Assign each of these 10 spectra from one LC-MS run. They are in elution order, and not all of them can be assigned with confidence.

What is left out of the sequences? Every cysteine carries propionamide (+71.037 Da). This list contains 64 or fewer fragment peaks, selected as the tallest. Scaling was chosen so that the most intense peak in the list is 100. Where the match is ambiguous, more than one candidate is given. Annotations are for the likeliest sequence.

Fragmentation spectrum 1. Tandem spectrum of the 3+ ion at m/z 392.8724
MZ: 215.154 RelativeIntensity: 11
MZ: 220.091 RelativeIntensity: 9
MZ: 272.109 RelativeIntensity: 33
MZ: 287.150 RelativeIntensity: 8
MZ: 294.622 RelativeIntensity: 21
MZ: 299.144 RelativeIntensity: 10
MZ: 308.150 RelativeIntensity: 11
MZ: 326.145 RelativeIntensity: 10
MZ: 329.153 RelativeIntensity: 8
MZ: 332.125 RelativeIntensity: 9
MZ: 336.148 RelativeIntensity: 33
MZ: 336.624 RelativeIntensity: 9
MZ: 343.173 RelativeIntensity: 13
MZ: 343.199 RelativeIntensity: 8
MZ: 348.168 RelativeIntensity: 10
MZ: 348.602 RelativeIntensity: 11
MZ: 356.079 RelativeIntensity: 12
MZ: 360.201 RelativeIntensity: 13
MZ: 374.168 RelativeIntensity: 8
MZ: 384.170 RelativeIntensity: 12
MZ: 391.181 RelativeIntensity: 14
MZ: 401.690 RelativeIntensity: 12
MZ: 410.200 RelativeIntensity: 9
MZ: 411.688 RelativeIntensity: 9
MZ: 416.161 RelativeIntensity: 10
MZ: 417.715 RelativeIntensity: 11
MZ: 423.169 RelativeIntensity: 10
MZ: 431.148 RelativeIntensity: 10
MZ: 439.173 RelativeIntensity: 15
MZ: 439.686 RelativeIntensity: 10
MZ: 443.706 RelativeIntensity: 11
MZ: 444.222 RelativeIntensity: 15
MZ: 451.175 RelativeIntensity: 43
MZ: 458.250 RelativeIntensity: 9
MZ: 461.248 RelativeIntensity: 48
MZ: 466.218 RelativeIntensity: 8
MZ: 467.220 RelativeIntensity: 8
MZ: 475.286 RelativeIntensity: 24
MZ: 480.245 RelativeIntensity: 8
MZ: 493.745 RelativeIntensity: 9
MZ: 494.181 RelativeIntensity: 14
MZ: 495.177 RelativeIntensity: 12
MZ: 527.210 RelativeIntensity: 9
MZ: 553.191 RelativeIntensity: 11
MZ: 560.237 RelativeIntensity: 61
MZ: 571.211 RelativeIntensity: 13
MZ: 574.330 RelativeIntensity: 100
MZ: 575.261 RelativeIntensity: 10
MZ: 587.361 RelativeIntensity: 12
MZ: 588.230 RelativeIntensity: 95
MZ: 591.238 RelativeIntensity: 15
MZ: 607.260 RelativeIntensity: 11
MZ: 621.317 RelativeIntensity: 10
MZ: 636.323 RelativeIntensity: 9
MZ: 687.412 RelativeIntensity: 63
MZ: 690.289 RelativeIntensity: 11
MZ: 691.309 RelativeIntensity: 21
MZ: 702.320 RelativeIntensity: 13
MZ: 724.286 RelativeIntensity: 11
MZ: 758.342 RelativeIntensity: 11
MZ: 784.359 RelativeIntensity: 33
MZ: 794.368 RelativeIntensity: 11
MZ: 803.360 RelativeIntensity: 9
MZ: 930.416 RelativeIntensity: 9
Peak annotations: nothing assigned
Top candidate: not identified

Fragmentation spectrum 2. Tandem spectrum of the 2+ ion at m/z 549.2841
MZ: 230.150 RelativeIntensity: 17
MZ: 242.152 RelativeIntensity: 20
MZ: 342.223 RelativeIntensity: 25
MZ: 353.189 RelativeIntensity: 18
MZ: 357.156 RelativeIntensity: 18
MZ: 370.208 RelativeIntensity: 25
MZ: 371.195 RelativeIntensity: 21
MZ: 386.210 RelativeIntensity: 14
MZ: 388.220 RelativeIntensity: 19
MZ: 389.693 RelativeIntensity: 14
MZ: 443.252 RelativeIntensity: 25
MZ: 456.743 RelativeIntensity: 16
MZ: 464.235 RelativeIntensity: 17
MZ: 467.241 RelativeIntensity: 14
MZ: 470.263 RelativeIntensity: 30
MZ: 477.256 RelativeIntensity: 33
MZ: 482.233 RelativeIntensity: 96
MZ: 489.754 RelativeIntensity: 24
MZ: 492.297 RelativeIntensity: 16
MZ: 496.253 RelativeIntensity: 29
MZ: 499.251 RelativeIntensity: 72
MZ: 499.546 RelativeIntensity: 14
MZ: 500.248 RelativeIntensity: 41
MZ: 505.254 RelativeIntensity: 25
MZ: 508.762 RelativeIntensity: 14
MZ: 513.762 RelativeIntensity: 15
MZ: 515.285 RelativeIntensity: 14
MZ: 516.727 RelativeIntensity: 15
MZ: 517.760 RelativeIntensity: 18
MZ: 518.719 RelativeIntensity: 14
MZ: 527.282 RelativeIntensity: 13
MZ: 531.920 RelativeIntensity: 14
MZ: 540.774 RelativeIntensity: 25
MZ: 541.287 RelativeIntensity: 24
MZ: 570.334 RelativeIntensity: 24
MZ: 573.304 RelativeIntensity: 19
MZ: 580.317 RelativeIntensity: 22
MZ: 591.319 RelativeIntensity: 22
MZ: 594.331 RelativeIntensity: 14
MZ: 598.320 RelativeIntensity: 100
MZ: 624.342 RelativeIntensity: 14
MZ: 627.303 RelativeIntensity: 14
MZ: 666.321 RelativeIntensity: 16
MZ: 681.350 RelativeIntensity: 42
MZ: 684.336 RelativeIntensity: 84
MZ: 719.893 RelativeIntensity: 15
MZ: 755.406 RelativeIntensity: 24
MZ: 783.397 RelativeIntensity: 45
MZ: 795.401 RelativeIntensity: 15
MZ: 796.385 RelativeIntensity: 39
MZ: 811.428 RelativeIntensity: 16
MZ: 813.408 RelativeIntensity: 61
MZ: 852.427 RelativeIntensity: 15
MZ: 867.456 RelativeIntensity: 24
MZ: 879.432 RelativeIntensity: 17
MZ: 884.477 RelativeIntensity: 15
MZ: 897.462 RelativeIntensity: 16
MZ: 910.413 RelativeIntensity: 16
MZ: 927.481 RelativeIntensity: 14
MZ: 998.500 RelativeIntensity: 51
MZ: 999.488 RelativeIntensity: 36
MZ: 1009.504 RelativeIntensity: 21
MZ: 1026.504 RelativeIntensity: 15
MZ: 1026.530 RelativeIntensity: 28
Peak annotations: nothing assigned
Top candidate: not identified

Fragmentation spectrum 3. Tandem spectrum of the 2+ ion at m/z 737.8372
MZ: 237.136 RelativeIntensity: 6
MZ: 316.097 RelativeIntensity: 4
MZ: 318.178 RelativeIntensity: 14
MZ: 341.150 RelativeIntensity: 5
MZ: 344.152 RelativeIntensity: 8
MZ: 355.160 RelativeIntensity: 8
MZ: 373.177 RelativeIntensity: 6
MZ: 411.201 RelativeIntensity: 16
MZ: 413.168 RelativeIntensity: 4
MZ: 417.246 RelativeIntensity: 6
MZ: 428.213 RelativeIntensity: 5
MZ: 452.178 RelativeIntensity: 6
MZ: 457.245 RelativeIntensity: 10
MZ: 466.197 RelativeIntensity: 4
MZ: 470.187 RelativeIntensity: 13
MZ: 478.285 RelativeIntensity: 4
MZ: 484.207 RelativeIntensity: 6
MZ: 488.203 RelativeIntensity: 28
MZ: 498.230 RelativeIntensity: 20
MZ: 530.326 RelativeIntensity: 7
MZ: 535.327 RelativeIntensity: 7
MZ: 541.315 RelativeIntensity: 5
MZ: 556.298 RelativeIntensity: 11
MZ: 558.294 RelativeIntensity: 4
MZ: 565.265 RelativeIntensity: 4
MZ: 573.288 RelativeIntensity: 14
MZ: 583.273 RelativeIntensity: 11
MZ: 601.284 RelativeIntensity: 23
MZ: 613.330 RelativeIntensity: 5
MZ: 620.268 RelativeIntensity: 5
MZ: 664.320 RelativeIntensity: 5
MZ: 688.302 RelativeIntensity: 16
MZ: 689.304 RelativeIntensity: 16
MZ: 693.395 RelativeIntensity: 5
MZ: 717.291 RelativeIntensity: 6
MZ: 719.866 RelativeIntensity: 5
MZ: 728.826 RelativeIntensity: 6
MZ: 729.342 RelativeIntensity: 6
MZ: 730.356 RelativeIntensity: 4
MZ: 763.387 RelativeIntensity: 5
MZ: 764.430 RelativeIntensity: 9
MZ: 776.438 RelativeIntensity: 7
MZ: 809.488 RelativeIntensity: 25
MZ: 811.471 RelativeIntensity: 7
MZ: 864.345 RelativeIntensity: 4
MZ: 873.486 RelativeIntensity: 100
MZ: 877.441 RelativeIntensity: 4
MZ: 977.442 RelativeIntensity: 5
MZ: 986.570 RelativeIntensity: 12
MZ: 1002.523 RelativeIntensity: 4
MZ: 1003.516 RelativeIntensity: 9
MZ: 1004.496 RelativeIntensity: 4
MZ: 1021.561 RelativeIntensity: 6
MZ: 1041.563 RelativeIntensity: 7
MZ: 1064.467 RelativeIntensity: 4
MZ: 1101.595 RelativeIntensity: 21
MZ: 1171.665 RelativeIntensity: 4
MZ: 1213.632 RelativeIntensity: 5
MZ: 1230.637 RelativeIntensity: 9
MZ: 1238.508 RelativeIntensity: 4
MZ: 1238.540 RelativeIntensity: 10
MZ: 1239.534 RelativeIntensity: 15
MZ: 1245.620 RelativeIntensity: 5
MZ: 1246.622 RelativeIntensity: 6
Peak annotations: nothing assigned
Top candidate: not identified
Several fragments fit a peptide of similar m/z: GSVEDIPVM(ox)LVGNK (2+), giving y3 318.178, y4 417.246, y5 530.326, b6 601.284, y7 776.438, y8 873.486, y9 986.570, y10 1101.595, y11 1230.637

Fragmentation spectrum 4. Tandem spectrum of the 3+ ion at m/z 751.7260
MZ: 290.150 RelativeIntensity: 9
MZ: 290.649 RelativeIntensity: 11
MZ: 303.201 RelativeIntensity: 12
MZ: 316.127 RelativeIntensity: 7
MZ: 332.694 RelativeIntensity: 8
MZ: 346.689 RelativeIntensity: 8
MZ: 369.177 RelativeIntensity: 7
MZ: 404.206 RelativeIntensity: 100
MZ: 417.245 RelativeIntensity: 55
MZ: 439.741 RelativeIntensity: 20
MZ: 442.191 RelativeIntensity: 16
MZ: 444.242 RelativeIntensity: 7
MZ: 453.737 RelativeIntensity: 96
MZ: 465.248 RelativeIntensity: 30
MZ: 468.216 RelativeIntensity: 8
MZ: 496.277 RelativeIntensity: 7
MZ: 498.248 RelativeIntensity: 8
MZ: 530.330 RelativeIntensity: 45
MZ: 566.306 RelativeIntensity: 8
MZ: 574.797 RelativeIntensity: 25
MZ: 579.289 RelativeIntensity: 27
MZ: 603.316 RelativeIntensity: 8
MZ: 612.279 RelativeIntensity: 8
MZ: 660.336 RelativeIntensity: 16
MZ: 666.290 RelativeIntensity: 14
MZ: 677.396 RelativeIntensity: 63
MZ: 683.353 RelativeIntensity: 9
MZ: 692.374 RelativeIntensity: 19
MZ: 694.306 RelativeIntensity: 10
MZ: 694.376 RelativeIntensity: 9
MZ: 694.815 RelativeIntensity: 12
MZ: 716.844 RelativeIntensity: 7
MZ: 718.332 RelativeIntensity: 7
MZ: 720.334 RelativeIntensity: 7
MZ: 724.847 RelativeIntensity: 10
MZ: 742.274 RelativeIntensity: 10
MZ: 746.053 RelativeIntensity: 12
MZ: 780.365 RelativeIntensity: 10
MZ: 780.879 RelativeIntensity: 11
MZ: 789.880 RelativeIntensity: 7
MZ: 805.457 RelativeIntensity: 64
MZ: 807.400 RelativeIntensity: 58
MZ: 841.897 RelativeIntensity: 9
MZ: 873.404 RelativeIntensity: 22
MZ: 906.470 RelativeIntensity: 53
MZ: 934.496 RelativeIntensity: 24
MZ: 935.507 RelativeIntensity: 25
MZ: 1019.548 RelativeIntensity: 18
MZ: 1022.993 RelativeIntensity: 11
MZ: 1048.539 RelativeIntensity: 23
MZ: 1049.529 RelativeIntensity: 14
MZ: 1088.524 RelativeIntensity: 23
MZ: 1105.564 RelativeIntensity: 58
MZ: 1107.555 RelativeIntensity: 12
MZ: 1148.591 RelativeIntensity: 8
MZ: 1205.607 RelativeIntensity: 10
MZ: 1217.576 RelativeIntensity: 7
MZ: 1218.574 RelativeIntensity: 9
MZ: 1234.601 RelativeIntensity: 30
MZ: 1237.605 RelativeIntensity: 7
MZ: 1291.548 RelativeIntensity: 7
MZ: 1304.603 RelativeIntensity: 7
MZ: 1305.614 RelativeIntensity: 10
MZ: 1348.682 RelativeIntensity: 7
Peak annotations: nothing assigned
Top candidate: not identified

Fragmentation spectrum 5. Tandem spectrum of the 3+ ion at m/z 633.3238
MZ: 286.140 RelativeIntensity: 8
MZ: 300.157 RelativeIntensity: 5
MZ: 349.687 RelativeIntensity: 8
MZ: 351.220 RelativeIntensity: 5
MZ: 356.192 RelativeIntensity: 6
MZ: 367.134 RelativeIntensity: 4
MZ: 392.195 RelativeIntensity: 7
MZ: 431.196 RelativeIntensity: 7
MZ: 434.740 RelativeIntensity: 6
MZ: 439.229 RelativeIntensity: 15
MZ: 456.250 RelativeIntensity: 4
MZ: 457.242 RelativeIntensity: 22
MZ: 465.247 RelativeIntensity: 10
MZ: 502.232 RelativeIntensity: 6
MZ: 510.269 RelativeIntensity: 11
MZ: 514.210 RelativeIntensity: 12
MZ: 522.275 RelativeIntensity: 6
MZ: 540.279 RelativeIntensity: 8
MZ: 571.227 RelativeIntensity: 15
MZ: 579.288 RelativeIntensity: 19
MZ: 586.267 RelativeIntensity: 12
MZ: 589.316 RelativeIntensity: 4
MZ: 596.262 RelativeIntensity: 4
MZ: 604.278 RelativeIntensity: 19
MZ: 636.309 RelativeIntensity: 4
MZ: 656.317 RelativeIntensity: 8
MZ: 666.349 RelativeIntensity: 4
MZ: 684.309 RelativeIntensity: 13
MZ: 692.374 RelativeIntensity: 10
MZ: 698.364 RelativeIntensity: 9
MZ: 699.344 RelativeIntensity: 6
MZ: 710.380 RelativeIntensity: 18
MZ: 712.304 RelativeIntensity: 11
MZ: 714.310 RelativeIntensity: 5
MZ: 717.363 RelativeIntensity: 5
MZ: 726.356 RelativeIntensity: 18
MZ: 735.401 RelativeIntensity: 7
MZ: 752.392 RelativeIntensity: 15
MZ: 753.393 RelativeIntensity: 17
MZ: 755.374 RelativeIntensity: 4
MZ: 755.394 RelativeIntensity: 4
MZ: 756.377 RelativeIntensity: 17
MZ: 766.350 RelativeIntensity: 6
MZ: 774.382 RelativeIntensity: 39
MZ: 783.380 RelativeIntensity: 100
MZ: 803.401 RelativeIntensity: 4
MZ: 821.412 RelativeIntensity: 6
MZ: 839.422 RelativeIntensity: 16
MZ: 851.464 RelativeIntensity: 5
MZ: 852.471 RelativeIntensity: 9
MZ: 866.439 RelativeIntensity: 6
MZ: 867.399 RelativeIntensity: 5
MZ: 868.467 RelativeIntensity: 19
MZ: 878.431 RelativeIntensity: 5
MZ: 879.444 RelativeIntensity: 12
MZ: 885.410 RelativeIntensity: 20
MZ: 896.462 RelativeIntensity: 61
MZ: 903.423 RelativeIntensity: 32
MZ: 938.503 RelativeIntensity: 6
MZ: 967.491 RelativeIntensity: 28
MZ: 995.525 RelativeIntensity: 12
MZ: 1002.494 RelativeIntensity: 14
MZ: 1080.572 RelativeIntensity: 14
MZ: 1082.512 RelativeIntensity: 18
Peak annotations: y7 896.462, y8 +V 995.525, b8 903.423, b9 +V 1002.494, y7-NH3 879.444, b8-H2O 885.410
Top candidate: VAPFPFEDVYTGLCIR 50%
Likely co-fragmented peptide: LALDVEIATYR (2+), giving y3 439.229, y4 510.269, y6 752.392, y7 851.464

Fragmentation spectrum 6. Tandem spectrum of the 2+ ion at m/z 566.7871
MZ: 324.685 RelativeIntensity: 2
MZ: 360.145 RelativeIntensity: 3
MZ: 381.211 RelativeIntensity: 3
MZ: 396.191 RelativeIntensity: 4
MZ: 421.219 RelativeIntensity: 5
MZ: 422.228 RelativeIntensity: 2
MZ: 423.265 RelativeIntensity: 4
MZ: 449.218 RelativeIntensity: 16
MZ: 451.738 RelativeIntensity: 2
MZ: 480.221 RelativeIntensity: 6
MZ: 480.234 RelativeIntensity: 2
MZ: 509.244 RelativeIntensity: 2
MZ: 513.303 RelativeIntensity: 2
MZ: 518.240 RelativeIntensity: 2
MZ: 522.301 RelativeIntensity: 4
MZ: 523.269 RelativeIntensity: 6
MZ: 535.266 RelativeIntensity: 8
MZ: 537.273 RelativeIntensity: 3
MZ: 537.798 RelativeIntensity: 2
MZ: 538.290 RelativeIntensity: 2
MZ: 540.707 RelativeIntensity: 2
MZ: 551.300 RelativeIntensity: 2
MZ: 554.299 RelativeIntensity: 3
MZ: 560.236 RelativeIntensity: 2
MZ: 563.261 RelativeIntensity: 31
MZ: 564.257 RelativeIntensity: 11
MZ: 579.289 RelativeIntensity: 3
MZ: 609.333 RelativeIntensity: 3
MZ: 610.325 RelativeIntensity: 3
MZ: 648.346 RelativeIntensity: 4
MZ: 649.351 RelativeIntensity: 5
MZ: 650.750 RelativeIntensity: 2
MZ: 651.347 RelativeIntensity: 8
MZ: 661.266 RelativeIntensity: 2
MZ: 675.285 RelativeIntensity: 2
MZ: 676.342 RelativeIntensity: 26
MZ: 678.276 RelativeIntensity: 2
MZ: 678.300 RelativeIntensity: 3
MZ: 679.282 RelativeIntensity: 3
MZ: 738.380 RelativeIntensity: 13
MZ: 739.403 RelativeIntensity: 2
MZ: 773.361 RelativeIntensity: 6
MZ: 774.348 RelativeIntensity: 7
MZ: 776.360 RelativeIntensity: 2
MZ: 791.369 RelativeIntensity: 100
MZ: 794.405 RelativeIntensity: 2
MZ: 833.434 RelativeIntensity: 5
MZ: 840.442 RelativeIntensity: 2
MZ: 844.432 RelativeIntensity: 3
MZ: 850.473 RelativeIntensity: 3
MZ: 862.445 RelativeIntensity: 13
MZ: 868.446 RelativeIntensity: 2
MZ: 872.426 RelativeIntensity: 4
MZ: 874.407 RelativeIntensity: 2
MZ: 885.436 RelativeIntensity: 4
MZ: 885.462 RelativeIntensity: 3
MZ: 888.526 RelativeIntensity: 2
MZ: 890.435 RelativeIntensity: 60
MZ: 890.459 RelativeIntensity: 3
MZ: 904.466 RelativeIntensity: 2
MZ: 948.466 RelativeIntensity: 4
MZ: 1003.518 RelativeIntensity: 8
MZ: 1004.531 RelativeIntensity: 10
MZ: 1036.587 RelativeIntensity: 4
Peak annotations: nothing assigned
Top candidate: not identified

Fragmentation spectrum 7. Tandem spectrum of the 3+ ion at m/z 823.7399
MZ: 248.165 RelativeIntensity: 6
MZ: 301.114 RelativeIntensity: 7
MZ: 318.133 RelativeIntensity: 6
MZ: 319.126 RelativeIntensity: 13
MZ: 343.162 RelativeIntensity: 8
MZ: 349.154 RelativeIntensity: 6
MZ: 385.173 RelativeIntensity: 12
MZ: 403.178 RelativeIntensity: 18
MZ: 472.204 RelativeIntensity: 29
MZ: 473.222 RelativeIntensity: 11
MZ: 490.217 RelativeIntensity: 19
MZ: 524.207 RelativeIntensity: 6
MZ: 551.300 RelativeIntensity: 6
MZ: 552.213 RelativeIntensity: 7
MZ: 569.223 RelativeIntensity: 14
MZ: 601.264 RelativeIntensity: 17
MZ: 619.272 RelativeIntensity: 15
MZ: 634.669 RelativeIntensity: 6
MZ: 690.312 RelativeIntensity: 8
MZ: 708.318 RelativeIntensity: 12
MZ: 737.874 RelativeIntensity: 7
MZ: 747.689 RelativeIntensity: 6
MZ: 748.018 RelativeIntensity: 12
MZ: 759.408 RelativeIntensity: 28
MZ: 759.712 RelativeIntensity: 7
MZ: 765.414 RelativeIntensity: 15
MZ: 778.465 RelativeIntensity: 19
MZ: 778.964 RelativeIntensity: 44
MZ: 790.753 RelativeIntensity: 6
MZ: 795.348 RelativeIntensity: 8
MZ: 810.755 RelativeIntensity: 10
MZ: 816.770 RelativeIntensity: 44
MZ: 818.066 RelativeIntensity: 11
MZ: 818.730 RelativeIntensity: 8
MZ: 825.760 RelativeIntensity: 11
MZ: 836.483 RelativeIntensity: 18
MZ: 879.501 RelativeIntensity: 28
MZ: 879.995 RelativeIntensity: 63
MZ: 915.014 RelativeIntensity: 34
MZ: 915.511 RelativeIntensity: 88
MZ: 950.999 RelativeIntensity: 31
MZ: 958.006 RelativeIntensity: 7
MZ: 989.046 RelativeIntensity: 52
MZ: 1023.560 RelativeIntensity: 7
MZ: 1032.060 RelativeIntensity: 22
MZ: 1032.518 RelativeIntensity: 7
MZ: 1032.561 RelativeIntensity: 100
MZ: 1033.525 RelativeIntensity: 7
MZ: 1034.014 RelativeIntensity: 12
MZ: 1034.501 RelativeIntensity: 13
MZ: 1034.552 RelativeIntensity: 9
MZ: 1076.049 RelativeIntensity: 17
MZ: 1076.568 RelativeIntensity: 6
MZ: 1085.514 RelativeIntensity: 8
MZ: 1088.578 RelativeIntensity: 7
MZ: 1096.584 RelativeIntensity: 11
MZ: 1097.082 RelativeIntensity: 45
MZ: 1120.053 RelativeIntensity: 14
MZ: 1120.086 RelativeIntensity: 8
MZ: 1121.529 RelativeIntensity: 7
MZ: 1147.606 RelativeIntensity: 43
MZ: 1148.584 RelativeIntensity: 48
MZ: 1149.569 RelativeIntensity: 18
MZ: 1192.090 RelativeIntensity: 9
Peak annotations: nothing assigned
Top candidate: not identified

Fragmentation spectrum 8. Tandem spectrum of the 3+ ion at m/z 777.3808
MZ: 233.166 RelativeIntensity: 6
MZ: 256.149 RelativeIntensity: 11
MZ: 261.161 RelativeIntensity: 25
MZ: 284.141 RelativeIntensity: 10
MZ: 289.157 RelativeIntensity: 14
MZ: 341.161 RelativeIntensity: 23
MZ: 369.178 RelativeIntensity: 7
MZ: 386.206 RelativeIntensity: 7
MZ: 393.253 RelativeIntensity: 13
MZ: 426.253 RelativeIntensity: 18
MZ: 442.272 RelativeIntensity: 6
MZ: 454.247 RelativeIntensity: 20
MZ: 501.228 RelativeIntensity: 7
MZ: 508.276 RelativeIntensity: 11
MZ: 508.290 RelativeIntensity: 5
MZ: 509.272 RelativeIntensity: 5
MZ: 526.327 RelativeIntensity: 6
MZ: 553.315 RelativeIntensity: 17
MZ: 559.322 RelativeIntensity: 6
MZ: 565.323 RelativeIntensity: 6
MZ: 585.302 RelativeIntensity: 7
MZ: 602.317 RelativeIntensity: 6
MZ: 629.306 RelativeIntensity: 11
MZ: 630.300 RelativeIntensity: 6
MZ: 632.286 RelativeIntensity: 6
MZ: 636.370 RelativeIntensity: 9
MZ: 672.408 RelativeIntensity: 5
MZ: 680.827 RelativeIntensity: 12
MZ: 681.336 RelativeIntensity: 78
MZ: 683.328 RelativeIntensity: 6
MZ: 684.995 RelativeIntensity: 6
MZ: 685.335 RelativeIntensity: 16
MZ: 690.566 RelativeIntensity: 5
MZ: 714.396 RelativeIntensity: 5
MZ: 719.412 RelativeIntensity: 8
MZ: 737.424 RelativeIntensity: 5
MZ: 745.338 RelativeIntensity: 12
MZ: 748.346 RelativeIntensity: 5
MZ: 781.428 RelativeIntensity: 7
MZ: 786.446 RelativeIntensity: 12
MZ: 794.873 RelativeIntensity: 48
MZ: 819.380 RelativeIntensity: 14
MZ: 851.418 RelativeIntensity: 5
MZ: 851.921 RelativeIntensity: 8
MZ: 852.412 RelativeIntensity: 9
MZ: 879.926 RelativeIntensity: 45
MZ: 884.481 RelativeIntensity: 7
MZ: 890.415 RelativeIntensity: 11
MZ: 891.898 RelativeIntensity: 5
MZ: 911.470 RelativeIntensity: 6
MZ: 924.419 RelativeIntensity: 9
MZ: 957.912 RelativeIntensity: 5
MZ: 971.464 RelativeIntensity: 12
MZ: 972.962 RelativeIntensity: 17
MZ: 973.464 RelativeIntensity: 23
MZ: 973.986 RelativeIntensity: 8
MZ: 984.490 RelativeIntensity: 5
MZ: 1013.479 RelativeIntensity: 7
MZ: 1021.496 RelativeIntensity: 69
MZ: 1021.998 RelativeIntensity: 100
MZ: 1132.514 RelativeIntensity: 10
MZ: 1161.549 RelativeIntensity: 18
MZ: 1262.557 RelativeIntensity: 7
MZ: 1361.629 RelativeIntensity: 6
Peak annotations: nothing assigned
Top candidate: no peptide assigned

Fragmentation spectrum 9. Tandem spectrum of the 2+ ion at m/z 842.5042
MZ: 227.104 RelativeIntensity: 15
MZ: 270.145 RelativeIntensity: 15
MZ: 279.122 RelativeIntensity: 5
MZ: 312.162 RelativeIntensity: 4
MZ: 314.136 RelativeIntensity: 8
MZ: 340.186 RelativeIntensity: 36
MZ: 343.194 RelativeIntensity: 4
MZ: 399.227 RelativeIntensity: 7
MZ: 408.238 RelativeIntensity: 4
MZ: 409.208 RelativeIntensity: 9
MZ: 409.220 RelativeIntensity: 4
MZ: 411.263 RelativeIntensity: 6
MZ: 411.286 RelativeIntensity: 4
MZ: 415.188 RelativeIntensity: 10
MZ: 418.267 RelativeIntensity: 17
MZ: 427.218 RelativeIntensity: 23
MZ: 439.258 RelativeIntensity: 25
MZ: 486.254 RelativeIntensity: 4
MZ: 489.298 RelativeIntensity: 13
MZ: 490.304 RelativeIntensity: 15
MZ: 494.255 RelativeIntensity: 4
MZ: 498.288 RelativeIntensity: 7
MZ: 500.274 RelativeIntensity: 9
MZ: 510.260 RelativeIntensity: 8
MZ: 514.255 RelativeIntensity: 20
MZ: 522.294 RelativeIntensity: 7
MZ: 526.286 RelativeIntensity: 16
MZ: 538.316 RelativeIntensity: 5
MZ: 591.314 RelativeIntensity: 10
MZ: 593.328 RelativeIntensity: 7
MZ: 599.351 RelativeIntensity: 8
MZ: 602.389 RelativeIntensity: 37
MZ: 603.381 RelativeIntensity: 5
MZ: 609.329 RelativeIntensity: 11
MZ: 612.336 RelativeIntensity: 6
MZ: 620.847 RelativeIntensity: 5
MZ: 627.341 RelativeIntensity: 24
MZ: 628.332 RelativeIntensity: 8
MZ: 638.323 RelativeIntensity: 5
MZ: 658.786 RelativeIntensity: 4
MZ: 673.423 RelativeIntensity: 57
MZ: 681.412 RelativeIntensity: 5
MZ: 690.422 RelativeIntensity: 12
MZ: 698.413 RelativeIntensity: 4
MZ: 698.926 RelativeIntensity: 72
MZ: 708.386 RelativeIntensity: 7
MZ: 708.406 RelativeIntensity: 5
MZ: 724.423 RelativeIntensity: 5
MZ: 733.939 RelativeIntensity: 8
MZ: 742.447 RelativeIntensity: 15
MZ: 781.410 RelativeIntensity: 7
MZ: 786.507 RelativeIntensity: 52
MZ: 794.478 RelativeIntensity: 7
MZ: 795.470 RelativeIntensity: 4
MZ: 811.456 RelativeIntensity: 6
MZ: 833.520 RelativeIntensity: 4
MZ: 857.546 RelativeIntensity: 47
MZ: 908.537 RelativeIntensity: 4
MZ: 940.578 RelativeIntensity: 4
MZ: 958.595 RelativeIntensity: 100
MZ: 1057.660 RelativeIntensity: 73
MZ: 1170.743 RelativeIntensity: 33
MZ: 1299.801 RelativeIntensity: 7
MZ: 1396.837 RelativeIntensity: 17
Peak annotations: y9 1057.660, y10 +L 1170.743, b3 +ESP 314.136, b4 +L 427.218, b5 +S 514.255, b6 +L 627.341, b4-H2O 409.208, b6-H2O 609.329, a4 399.227, a5 486.254, internal PLSL 411.263
Top candidate: ESPLSLGLRLLSRSR 40%

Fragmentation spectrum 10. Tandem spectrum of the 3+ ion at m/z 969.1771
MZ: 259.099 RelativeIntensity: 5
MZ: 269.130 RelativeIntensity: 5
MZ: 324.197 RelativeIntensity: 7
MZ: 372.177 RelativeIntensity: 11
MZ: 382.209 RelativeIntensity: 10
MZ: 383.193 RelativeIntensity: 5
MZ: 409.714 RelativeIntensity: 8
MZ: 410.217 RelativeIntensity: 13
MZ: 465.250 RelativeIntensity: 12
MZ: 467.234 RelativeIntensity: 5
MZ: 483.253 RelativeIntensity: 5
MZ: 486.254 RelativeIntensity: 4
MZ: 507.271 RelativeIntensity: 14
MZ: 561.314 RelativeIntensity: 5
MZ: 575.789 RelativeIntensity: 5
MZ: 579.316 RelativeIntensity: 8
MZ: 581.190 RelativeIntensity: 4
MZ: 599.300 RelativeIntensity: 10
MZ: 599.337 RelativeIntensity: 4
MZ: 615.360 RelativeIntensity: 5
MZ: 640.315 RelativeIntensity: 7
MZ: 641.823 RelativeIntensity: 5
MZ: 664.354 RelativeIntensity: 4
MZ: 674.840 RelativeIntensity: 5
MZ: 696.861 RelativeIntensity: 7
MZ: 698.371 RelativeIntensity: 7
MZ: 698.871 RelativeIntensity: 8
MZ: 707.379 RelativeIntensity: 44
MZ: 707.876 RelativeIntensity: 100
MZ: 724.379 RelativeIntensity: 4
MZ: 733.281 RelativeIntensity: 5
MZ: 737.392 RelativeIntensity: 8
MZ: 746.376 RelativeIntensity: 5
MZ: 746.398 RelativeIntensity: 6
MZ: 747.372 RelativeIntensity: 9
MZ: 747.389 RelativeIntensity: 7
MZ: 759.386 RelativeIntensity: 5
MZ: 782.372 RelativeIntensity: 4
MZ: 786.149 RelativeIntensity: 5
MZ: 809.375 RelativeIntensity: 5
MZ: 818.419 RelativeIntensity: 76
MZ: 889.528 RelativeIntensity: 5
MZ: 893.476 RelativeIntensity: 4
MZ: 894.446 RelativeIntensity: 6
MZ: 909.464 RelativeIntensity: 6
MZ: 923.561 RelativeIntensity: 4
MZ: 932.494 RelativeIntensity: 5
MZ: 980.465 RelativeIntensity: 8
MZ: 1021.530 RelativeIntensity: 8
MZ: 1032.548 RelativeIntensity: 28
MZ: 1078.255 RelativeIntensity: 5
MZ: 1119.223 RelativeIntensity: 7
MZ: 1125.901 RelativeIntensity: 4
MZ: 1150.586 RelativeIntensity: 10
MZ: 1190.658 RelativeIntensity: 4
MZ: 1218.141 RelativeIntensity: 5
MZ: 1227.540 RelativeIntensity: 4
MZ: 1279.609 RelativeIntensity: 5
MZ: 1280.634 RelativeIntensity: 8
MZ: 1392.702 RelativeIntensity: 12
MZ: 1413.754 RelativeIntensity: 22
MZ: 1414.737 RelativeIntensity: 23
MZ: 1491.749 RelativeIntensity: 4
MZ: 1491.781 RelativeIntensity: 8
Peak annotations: nothing assigned
Top candidate: unidentified

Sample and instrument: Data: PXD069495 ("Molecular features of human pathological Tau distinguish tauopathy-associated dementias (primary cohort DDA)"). The biological source of the sample is Homo sapiens. Sample conditions: material: cerebral cortex; clinical group: chronic traumatic encephalopathy; extract: sarkosyl-insoluble fraction. The digesting enzyme was trypsin. What were the spectra measured on? timsTOF Pro.